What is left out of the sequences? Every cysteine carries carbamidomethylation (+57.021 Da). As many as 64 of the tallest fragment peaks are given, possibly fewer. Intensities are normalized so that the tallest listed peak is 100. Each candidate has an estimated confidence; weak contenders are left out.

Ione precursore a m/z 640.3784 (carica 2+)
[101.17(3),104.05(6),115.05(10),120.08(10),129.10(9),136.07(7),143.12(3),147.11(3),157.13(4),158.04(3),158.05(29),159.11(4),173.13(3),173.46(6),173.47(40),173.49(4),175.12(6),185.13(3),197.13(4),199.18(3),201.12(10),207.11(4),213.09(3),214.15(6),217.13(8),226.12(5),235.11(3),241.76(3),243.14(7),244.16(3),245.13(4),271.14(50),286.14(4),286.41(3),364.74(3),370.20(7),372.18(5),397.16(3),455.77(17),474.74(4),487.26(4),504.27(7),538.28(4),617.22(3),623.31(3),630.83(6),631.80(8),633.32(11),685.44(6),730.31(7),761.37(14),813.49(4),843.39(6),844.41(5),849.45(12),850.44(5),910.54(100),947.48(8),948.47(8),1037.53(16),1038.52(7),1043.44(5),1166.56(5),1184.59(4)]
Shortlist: {"(carb)-NLVPQQALVVR": "85%"}
Modified residues: carbamylation on the N-terminus; Molecular formula: C56H98N18O16; Error: +1.1 ppm; Share of listed intensity explained: 38%; Bond coverage: 5 of 10; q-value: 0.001; Precursor neutral mass: 1278.742 Da
Peak identities: 158.05 b1+, 175.12 y1+, 243.14 a2+, 271.14 b2+, 370.20 b3+, 455.77 y8++, 813.49 y7+, 910.54 y8+

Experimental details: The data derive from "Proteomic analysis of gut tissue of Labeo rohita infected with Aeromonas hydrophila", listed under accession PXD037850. The specimen is from Labeo rohita. Experimental condition: material: intestine tissue; treatment: vehicle (PBS injection); time: 48 hours post infection. The enzyme used for digestion was trypsin. Instrument used: Orbitrap Fusion. Fragmentation used: HCD.